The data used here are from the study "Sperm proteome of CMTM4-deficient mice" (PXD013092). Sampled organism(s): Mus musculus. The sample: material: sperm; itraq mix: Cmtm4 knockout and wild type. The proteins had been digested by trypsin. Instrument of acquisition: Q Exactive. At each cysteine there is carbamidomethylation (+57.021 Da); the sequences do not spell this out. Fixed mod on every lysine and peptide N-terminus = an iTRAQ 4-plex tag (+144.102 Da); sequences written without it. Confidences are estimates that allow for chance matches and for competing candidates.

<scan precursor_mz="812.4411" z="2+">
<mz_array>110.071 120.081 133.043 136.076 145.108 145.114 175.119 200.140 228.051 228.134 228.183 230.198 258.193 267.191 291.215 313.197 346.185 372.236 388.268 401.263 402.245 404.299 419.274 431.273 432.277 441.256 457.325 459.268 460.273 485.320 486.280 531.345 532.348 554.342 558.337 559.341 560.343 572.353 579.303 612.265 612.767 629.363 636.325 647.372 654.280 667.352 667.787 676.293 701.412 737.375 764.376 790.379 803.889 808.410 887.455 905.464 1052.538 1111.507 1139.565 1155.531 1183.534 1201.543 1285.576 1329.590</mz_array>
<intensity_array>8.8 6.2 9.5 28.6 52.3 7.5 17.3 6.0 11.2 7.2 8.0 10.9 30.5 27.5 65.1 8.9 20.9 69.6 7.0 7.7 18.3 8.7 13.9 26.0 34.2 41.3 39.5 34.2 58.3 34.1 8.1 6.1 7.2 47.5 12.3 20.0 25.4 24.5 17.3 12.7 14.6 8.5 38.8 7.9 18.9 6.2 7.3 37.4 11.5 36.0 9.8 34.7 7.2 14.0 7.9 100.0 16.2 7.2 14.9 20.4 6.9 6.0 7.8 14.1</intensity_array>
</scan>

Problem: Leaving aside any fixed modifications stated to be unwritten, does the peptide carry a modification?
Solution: No, none.

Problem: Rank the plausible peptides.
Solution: {"LNISFPATGCQK": 0.99}

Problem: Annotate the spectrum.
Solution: immonium F 120.08, immonium C(cam) 133.04, whole tag 145.11, internal NI-28 200.14, internal NI 228.13, a1 230.20, b1 258.19, y1 291.22, b2 372.24, y2-18 401.26, y2-17 402.25, y2 419.27, a3 457.33, b3 485.32, b4-18 554.34, b4 572.35, y3 579.30, y4 636.33, b5-18 701.41, y5 737.38, y6 808.41, y7-18 887.46, y7 905.46, y8 1052.54, y9 1139.57

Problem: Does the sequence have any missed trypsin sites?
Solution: It has none.

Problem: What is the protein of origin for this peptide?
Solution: Small ribosomal subunit protein eS6 (Rps6, P62754), residues 3 to 14.

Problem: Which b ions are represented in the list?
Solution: b1, b2, b3 and b4.